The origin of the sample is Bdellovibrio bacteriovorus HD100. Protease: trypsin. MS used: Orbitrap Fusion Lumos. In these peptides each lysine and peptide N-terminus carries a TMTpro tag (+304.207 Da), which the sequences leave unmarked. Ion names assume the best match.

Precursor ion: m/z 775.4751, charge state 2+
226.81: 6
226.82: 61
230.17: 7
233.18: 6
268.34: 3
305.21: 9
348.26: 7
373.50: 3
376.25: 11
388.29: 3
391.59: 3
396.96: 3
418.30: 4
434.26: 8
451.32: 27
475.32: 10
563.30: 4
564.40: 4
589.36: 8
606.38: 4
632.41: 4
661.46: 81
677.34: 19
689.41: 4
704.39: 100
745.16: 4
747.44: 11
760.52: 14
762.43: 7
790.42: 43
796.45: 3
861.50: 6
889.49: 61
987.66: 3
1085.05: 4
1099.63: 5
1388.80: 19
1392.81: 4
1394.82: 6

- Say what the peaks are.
  y1 +K 451.32; y2 +L 564.40; y3 +P 661.46; y4 +V 760.52; y6 +NL 987.66; b1 +E 434.26; b2 +E 563.30; b3 +N 677.34; b4 +L 790.42; b5 +V 889.49; b7 +PL 1099.63; a4 762.43; a5 861.50; tag ion 305.21

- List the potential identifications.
    EENLVPLK (confidence 0.99)

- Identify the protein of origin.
  Uncharacterized protein (Bd0739, Q6MPV1), residues 438 to 445.

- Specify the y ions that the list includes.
  y1, y2, y3, y4 and y6.

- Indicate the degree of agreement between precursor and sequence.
  The calculated m/z equals 775.4759; accordingly, the error equals -1.0 ppm.

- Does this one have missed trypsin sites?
  Count: 0.